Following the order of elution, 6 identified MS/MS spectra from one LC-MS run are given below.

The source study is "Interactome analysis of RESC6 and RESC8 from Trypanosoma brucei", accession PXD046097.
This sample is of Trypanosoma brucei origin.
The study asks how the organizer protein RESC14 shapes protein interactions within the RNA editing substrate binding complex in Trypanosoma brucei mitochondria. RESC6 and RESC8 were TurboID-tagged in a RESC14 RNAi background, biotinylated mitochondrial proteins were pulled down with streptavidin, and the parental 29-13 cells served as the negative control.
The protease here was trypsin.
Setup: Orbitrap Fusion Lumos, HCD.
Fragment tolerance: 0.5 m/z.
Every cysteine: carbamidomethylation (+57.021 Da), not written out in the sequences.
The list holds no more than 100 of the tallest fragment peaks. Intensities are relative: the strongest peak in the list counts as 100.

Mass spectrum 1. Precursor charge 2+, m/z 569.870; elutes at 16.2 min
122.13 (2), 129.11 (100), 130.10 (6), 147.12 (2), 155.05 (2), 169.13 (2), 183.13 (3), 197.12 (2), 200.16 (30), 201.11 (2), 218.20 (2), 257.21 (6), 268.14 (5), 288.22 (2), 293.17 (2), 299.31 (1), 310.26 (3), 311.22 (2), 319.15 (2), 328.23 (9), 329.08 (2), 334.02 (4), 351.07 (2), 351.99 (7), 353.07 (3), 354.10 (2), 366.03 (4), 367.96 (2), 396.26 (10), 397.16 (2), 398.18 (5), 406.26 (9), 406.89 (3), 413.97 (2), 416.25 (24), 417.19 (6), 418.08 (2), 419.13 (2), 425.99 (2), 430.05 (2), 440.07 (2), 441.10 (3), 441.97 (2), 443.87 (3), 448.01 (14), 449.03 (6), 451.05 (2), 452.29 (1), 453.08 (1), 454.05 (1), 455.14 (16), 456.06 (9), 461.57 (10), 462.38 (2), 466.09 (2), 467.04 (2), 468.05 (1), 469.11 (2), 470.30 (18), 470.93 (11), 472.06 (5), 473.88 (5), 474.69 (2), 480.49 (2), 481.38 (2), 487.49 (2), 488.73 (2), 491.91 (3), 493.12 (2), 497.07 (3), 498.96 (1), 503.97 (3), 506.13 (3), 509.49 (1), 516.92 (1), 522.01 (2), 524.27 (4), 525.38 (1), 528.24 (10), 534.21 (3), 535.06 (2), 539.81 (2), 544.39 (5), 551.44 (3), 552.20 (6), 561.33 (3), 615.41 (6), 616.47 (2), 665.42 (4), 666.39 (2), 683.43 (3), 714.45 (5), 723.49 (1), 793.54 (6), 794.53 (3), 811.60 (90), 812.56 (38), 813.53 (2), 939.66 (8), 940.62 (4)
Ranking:
1) AKKPVAKPTAK - almost certain
Elemental formula: C52H95N15O13
Order not fixed by the main ion series: A1-K2, P8-T9, A10-K11
What each peak is:
* 129.11 = y(1)-H2O+
* 183.13 = b(2)-NH3+
* 200.16 = b(2)+
* 218.20 = y(2)+
* 310.26 = b(3)-H2O+
* 328.23 = b(3)+
* 406.26 = y(8)++
* 416.25 = y(4)+
* 417.19 = y(4)+ 13C
* 461.57 = b(9)++ or y(9)-H2O++
* 470.30 = y(9)++
* 544.39 = y(5)+
* 615.41 = y(6)+
* 616.47 = y(6)+ 13C
* 714.45 = y(7)+
* 793.54 = y(8)-H2O+
* 811.60 = y(8)+
* 812.56 = y(8)+ 13C
* 939.66 = y(9)+
* 940.62 = y(9)+ 13C

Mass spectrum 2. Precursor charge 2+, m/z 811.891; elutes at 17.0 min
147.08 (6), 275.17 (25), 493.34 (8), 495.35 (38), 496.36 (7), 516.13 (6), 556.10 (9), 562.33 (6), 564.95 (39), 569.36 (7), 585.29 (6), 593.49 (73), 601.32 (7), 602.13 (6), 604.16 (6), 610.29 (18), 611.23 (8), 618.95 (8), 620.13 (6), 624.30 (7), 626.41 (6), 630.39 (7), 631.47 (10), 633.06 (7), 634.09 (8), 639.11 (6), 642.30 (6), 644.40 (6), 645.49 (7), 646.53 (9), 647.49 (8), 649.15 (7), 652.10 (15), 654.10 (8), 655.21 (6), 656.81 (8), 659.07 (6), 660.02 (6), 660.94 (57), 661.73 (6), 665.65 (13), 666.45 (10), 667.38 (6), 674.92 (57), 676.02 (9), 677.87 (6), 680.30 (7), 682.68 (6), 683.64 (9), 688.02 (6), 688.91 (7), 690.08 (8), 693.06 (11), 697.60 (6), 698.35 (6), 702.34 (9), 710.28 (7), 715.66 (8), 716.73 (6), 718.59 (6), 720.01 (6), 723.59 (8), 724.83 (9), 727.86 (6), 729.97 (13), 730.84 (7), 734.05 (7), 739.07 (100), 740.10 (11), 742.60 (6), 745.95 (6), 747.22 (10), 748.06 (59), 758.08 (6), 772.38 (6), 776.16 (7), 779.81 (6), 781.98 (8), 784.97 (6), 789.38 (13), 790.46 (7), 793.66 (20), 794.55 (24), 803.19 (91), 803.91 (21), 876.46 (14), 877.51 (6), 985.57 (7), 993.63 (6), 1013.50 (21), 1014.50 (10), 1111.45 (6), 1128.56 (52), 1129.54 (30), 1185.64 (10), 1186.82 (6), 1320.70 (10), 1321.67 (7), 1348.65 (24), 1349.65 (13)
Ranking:
1) RVCNTASSHDGYKK - almost certain
Elemental formula: C66H107N23O23S
Order not fixed by the main ion series: R1-T5
What each peak is:
* 147.08 = y(1)+
* 275.17 = y(2)+
* 495.35 = y(4)+
* 496.36 = y(4)+ 13C
* 564.95 = b(10)++
* 593.49 = b(11)++
* 610.29 = y(5)+
* 611.23 = y(5)+ 13C
* 631.47 = b(5)+
* 674.92 = b(12)++
* 702.34 = b(6)+
* 739.07 = b(13)++
* 772.38 = b(7)-NH3+
* 789.38 = b(7)+
* 790.46 = b(7)+ 13C
* 803.19 = prec-H2O++
* 876.46 = b(8)+
* 877.51 = b(8)+ 13C
* 1013.50 = b(9)+
* 1014.50 = b(9)+ 13C
* 1111.45 = b(10)-NH3+
* 1128.56 = b(10)+
* 1129.54 = b(10)+ 13C
* 1185.64 = b(11)+
* 1186.82 = b(11)+ 13C
* 1348.65 = b(12)+

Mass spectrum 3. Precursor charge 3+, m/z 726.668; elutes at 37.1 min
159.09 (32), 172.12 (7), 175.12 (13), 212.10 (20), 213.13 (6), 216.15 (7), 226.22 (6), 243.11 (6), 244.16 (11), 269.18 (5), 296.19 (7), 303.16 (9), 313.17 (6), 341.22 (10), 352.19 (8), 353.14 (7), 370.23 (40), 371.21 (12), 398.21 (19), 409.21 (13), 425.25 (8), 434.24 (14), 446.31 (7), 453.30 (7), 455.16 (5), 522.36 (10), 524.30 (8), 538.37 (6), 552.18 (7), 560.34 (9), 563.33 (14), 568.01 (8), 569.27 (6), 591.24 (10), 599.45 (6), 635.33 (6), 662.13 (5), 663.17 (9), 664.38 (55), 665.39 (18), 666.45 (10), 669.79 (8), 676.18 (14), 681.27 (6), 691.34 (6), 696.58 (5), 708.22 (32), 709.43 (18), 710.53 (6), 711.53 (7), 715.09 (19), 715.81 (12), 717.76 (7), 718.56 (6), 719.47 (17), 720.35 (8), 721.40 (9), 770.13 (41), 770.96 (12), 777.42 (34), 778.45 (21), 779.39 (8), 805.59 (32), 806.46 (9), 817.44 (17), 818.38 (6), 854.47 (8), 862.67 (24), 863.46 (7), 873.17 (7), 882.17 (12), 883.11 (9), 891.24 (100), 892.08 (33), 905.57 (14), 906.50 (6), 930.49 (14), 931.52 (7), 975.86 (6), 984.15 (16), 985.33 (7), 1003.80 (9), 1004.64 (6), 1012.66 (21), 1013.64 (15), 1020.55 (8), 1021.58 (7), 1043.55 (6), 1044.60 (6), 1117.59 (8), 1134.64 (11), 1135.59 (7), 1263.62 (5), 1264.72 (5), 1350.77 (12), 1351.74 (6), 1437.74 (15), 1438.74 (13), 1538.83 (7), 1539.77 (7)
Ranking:
1) GPGWGNATSSENDKITEMQR - almost certain
Elemental formula: C89H140N28O34S
Order not fixed by the main ion series: G1-P2
What each peak is:
* 159.09 = immonium W
* 175.12 = y(1)+
* 212.10 = b(3)+
* 303.16 = y(2)+
* 370.23 = a(4)+
* 398.21 = b(4)+
* 434.24 = y(3)+
* 453.30 = y(7)++
* 455.16 = b(5)+
* 552.18 = b(6)-NH3+
* 563.33 = y(4)+
* 569.27 = b(6)+
* 664.38 = y(5)+
* 665.39 = y(5)+ 13C
* 676.18 = y(11)++
* 719.47 = y(12)++
* 770.13 = y(13)++
* 777.42 = y(6)+
* 778.45 = y(6)+ 13C
* 805.59 = y(14)++
* 862.67 = y(15)++
* 882.17 = y(16)-H2O++
* 891.24 = y(16)++
* 905.57 = y(7)+
* 906.50 = y(7)+ 13C
* 984.15 = y(17)++
* 1012.66 = y(18)++
* 1020.55 = y(8)+
* 1117.59 = y(9)-NH3+
* 1134.64 = y(9)+
* 1135.59 = y(9)+ 13C
* 1263.62 = y(10)+
* 1264.72 = y(10)+ 13C
* 1350.77 = y(11)+
* 1351.74 = y(11)+ 13C
* 1437.74 = y(12)+
* 1438.74 = y(12)+ 13C
* 1538.83 = y(13)+
* 1539.77 = y(13)+ 13C

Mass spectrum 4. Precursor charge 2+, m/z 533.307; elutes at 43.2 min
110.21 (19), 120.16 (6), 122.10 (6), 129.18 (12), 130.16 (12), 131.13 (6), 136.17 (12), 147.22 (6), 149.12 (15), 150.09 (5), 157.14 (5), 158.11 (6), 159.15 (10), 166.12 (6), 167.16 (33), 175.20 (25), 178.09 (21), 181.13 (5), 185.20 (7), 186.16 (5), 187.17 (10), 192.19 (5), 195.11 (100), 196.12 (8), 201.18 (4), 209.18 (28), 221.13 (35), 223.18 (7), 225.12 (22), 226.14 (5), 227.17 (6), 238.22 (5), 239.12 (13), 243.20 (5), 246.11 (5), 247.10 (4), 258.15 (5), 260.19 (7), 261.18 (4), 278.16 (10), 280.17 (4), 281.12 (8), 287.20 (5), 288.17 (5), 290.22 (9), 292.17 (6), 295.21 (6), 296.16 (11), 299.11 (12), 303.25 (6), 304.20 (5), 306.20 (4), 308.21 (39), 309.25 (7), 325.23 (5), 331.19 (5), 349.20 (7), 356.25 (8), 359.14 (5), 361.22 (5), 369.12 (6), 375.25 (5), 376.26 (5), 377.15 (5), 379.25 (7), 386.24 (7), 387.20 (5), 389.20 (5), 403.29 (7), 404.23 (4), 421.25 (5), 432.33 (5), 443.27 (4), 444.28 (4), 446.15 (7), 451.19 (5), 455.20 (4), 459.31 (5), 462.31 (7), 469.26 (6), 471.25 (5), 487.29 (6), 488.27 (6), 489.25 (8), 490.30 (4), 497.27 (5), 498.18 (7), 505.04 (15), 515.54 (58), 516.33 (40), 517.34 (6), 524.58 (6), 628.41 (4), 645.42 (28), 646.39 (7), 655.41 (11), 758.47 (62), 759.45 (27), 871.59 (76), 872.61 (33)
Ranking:
1) GHLLELVER - almost certain
Elemental formula: C47H80N14O14
Order not fixed by the main ion series: L6-V7
What each peak is:
* 110.21 = immonium H
* 157.14 = y(1)-H2O+
* 158.11 = y(1)-NH3+
* 167.16 = a(2)+
* 175.20 = y(1)+
* 178.09 = b(2)-NH3+
* 195.11 = b(2)+
* 280.17 = a(3)+
* 287.20 = y(2)-NH3+
* 290.22 = b(3)-H2O+
* 304.20 = y(2)+
* 308.21 = b(3)+
* 386.24 = y(3)-NH3+
* 421.25 = b(4)+
* 505.04 = y(8)++
* 516.33 = y(4)+
* 517.34 = y(4)+ 13C
* 628.41 = y(5)-NH3+
* 645.42 = y(5)+
* 646.39 = y(5)+ 13C
* 758.47 = y(6)+
* 759.45 = y(6)+ 13C
* 871.59 = y(7)+
* 872.61 = y(7)+ 13C

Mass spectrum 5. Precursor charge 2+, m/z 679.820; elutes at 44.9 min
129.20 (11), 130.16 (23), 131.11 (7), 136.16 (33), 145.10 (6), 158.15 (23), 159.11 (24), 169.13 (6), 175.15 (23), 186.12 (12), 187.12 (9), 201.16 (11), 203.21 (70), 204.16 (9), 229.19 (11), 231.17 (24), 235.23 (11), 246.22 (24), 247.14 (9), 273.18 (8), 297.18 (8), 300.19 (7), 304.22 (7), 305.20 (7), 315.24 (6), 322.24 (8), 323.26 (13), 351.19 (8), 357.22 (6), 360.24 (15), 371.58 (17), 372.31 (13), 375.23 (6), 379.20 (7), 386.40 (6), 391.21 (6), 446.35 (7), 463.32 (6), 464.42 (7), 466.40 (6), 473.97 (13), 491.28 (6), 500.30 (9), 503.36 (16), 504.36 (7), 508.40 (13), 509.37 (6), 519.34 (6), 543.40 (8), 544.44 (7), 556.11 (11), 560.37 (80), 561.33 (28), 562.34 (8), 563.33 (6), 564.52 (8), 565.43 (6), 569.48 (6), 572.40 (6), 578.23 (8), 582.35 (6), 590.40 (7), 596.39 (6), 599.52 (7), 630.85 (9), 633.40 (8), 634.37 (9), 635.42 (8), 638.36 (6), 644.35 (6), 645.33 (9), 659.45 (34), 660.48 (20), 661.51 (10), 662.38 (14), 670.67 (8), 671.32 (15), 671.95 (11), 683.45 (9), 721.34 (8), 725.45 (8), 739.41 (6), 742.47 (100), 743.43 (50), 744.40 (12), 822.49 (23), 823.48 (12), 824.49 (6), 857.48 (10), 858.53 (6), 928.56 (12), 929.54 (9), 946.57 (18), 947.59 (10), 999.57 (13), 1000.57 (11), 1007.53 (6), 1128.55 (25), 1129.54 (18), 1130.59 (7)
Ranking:
1) MVEAADPHWFR - almost certain
Elemental formula: C62H87N17O16S
Order not fixed by the main ion series: M1-V2
What each peak is:
* 158.15 = y(1)-NH3+
* 159.11 = immonium W
* 175.15 = y(1)+
* 203.21 = a(2)+
* 231.17 = b(2)+
* 304.22 = y(2)-H2O+
* 305.20 = y(2)-NH3+
* 322.24 = y(2)+
* 360.24 = b(3)+
* 500.30 = y(8)++
* 508.40 = y(3)+
* 645.33 = y(4)+
* 725.45 = y(5)-NH3+
* 742.47 = y(5)+
* 743.43 = y(5)+ 13C
* 857.48 = y(6)+
* 858.53 = y(6)+ 13C
* 928.56 = y(7)+
* 929.54 = y(7)+ 13C
* 999.57 = y(8)+
* 1128.55 = y(9)+
* 1129.54 = y(9)+ 13C

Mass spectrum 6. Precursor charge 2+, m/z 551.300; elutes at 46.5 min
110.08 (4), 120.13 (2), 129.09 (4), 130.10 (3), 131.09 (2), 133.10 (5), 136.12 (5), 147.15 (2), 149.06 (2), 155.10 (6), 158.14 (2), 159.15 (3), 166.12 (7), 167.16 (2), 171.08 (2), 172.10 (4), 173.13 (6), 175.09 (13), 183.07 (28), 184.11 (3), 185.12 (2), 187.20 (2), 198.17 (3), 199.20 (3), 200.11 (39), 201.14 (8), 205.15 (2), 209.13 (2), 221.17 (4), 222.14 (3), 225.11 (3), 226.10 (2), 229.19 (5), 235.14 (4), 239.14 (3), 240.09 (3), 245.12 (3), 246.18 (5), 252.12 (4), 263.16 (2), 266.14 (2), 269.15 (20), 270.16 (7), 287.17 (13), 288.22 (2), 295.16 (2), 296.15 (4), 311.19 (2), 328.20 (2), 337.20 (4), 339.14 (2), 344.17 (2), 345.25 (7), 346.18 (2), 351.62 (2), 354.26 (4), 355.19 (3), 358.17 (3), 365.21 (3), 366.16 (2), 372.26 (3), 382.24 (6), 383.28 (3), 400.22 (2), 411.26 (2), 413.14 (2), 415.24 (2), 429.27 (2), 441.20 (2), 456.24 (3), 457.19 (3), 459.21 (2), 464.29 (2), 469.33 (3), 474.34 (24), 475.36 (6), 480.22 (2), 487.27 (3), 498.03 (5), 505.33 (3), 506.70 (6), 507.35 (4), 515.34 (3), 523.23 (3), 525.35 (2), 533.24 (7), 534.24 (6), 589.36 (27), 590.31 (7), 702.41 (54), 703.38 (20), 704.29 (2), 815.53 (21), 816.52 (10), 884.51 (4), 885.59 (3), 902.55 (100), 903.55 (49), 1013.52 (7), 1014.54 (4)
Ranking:
1) AQSILDEVAR - almost certain
Elemental formula: C46H80N14O17
Order not fixed by the main ion series: A1-Q2
What each peak is:
* 158.14 = y(1)-NH3+
* 172.10 = a(2)+
* 175.09 = y(1)+
* 183.07 = b(2)-NH3+
* 200.11 = b(2)+
* 229.19 = y(2)-NH3+
* 246.18 = y(2)+
* 269.15 = b(3)-H2O+
* 287.17 = b(3)+
* 328.20 = y(3)-NH3+
* 345.25 = y(3)+
* 372.26 = a(4)+
* 382.24 = b(4)-H2O+
* 400.22 = b(4)+
* 474.34 = y(4)+
* 475.36 = y(4)+ 13C
* 589.36 = y(5)+
* 590.31 = y(5)+ 13C
* 702.41 = y(6)+
* 703.38 = y(6)+ 13C
* 815.53 = y(7)+
* 816.52 = y(7)+ 13C
* 884.51 = y(8)-H2O+
* 902.55 = y(8)+
* 903.55 = y(8)+ 13C
* 1013.52 = y(9)-NH3+
* 1014.54 = y(9)-NH3+ 13C